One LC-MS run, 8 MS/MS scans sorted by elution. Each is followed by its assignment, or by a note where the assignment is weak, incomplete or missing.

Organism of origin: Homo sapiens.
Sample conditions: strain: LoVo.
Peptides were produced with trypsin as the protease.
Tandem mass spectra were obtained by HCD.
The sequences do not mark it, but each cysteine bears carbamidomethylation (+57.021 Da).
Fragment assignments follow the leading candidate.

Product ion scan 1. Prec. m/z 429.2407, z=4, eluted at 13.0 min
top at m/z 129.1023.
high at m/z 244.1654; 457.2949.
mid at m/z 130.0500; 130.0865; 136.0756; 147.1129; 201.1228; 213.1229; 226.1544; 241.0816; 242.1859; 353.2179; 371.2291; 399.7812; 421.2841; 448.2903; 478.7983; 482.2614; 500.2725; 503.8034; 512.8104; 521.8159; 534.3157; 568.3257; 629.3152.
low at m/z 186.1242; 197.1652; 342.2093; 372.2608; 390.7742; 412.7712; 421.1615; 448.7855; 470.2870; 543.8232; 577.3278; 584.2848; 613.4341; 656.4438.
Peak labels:
- y1 +K, 147.1129
- y2 +P, 244.1654
- y3 +K, 372.2608
- y5 +LK, 613.4341
- y7^2 +GK, 399.7812
- y8^2 +D, 457.2949
- y9^2 +E, 521.8159
- y1-18, 129.1023
- y1-17, 130.0865
- y2-18, 226.1544
- y8-18^2, 448.2903
- y8-17^2, 448.7855
- y9-18^2, 512.8104
- y10-18^2, 577.3278
ID: (+43.01)-KLEEEEDGKLKKPK (0.55) / KLEEEEDGKLK(+43.01)KPK (0.25) / KLEEEEDGK(+43.01)LKKPK (0.15)
From protein: DNA topoisomerase 1 (TOP1, P11387); Precursor neutral mass: 1712.934 Da

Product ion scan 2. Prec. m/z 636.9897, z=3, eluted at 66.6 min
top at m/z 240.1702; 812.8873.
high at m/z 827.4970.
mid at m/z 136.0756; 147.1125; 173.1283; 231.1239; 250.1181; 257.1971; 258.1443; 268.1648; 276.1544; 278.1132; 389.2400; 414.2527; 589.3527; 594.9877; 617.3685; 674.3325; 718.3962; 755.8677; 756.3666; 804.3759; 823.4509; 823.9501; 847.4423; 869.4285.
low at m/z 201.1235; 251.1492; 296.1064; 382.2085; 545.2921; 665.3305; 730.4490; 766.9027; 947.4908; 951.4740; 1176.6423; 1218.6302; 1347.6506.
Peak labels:
- y1 +K, 147.1125
- y2 +E, 276.1544
- y3 +L, 389.2400
- y5 +SL, 589.3527
- y6 +E, 718.3962
- y7 +E, 847.4423
- y9^2 +NK, 545.2921
- y10 +E, 1218.6302
- y11 +E, 1347.6506
- y11^2, 674.3325
- y12^2 +Y, 755.8677
- y13^2 +N, 812.8873
- y14^2 +L, 869.4285
- y2-18, 258.1443
- y11-18^2, 665.3305
- y13-17^2, 804.3759
- b2-17, 268.1648
- b3-17, 382.2085
- a2, 257.1971
- SL-28 internal, 173.1283
- SL internal, 201.1235
- NY-28 internal, 250.1181
- NY internal, 278.1132
- imm Y, 136.0756
- y12^2 iso1, 756.3666
ID: (+43.01)-KLNYEENKEESLLEK (0.99)
Molecular formula: C82H133N21O31; Mass error: -0.2 ppm; Bonds covered: 12 of 14; From protein: Structural maintenance of chromosomes protein 2 (SMC2, O95347); Precursor neutral mass: 1907.947 Da; Order not fixed by the main ion series: N7-K8, S11-L12

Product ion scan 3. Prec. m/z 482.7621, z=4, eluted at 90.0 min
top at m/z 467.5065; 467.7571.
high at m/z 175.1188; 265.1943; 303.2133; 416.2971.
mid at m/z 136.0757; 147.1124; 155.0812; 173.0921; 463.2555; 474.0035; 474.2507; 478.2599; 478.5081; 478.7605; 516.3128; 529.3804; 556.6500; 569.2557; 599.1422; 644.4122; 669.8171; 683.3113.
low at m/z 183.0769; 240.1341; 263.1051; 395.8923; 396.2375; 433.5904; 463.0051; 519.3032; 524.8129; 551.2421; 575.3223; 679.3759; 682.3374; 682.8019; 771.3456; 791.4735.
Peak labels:
- y1 +R, 175.1188
- y2 +K, 303.2133
- y3 +L, 416.2971
- y4 +L, 529.3804
- y4^2, 265.1943
- y5 +D, 644.4122
- y6 +F, 791.4735
- y6^2, 396.2375
- y8^2 +EK, 524.8129
- y9^3 +H, 395.8923
- y10^3 +L, 433.5904
- y12^3 +KE, 519.3032
- precursor-18^4, 478.2599
- precursor-17^4, 478.5081
- precursor-17^4 iso1, 478.7605
ID: (+43.01)-EAEKELHEKFDLLKR (0.99)
Molecular formula: C85H138N24O27; Mass error: +1.5 ppm; Bonds covered: 10 of 14; From protein: Septin-11 (SEPTIN11, Q9NVA2); Precursor neutral mass: 1927.019 Da; Order not fixed by the main ion series: E1-E3, K4-E5, E8-K9

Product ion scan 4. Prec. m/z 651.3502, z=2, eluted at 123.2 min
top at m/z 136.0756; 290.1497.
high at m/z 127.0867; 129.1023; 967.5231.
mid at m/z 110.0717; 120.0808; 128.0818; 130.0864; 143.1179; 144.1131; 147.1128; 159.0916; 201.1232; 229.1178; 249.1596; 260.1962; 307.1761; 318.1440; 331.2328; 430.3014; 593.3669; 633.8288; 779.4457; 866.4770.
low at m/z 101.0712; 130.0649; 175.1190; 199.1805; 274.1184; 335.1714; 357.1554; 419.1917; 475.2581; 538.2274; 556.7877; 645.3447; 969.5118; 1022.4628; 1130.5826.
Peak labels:
- y1 +K, 147.1128
- y2 +L, 260.1962
- y3 +A, 331.2328
- y4 +V, 430.3014
- y5 +Y, 593.3669
- y6 +W, 779.4457
- y7 +S, 866.4770
- y8 +T, 967.5231
- y9 +Y, 1130.5826
- b2 +(+43.01)-KY, 335.1714
- y1-18, 129.1023
- y1-17, 130.0864
- y8-18^2, 475.2581
- y9-18^2, 556.7877
- b2-17, 318.1440
- b3-17, 419.1917
- a1, 144.1131
- a2, 307.1761
- SW internal, 274.1184
- YTSW internal, 538.2274
- imm Y, 136.0756
- imm W, 159.0916
ID: (+43.01)-KYTSWYVALK (0.99)
Molecular formula: C63H92N14O16; Mass error: +3.3 ppm; Bonds covered: 9 of 9; From protein: Fibroblast growth factor 2 (FGF2, P09038); Precursor neutral mass: 1300.686 Da; Order not fixed by the main ion series: none

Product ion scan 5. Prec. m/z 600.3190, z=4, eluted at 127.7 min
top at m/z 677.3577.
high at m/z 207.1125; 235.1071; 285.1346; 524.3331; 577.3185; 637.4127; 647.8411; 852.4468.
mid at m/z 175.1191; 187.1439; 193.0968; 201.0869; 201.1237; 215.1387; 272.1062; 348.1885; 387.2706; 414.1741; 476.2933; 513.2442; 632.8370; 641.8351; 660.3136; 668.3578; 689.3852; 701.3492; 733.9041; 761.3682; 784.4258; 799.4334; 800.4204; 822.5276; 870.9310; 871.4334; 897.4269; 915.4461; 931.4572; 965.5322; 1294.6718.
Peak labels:
- y1 +R, 175.1191
- y3 +VL, 387.2706
- y4 +H, 524.3331
- y5 +L, 637.4127
- y7 +GK, 822.5276
- y8^2 +E, 476.2933
- y10^2 +SD, 577.3185
- y11^2 +E, 641.8351
- y12^2 +A, 677.3577
- y13^2 +L, 733.9041
- y14^2 +T, 784.4258
- b2 +FH, 285.1346
- b3 +E, 414.1741
- b4 +V, 513.2442
- b5 +F, 660.3136
- y11-18^2, 632.8370
- y12-18^2, 668.3578
- b7-17, 915.4461
- TL-28 internal, 187.1439
- AE internal, 201.0869
- TL internal, 215.1387
ID: FHEVFK(+43.01)TLAESDEGKLHVLR (0.85) / (+43.01)-FHEVFKTLAESDEGKLHVLR (0.10)
Molecular formula: C108H168N30O32; Mass error: +1.2 ppm; Bonds covered: 15 of 19; From protein: Nuclear cap-binding protein subunit 1 (NCBP1, Q09161); Precursor neutral mass: 2397.247 Da; Order not fixed by the main ion series: F1-H2, S11-D12, G14-K15, V18-L19

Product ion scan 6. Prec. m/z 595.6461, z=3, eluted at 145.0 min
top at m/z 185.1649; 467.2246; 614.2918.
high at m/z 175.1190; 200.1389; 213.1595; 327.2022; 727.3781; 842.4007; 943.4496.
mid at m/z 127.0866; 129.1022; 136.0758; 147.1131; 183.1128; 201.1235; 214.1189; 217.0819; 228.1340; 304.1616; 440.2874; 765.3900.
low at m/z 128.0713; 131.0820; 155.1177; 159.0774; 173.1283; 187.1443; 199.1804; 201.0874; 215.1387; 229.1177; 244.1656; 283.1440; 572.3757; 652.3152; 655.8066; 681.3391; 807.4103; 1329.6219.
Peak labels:
- y1 +R, 175.1190
- y2 +E, 304.1616
- y3 +Y, 467.2246
- y4 +F, 614.2918
- y5 +L, 727.3781
- y6 +D, 842.4007
- y7 +T, 943.4496
- b2 +IV, 213.1595
- b3 +N, 327.2022
- b4 +L, 440.2874
- a2, 185.1649
- NL-28 internal, 200.1389
- DL-28 internal, 201.1235
- VN internal, 214.1189
- TD internal, 217.0819
- NL internal, 228.1340
- DL internal, 229.1177
- imm Y, 136.0758
ID: IVNLGSSK(+43.01)TDLFYER (0.85) / (+43.01)-IVNLGSSKTDLFYER (0.15)
Molecular formula: C79H125N21O26; Mass error: +3.4 ppm; Bonds covered: 10 of 14; From protein: PHD finger-like domain-containing protein 5A (PHF5A, Q7RTV0); Precursor neutral mass: 1783.916 Da; Order not fixed by the main ion series: I1-V2, G5-K8

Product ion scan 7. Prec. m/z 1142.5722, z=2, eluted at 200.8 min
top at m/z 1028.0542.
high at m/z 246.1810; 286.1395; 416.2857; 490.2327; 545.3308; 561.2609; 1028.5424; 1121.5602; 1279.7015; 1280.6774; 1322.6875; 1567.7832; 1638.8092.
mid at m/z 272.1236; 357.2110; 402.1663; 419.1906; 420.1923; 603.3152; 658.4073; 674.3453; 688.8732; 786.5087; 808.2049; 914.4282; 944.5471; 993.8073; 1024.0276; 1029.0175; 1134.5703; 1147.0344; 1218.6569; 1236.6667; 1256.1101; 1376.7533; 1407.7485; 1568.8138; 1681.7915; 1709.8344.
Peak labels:
- y2 +VK, 246.1810
- y4 +AV, 416.2857
- y5 +E, 545.3308
- y6 +L, 658.4073
- y7 +K, 786.5087
- y12, 1279.7015
- y13 +Q, 1407.7485
- y14 +C, 1567.7832
- y15 +A, 1638.8092
- y16 +A, 1709.8344
- b2 +(+43.01)-ID, 272.1236
- DKL internal, 357.2110
- DGVF internal, 419.1906
ID: (+43.01)-IDGVFAACQSGSFDKLEAVVK (0.99)
Molecular formula: C100H158N26O33S; Mass error: +4.1 ppm; Bonds covered: 11 of 20; From protein: Replication factor C subunit 4 (RFC4, P35249); Precursor neutral mass: 2283.130 Da; Order not fixed by the main ion series: I1-D2, G3-F5, S10-D14, A18-V19, V20-K21

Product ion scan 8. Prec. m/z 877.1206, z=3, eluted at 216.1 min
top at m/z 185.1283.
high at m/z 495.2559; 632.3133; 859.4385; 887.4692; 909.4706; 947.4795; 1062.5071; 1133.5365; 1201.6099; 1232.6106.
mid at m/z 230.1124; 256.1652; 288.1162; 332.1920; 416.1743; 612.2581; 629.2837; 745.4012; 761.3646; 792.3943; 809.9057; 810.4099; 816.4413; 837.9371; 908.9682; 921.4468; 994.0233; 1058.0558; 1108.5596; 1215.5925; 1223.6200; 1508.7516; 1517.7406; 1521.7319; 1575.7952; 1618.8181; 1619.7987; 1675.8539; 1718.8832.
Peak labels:
- y3 +ANK, 332.1920
- y4 +Y, 495.2559
- y5 +H, 632.3133
- y6 +L, 745.4012
- y7 +A, 816.4413
- y8 +M, 947.4795
- y9 +D, 1062.5071
- y10 +A, 1133.5365
- y11 +V, 1232.6106
- y15, 1575.7952
- y16^2 +V, 837.9371
- y17^2 +V, 887.4692
- y19^2 +NV, 994.0233
- y21^2 +GA, 1058.0558
- y24^2 +ADT, 1201.6099
- y11-17, 1215.5925
- IA internal, 185.1283
- TGA internal, 230.1124
ID: (+43.01)-AIADTGANVVVTGGKVADMALHYANK (0.98)
Molecular formula: C113H185N33O37S; Mass error: +2.7 ppm; Bonds covered: 15 of 25; From protein: T-complex protein 1 subunit theta (CCT8, P50990); Precursor neutral mass: 2628.340 Da; Order not fixed by the main ion series: A1-I2, A3-T5, G6-A7, N8-V9, T12-K15, A24-K26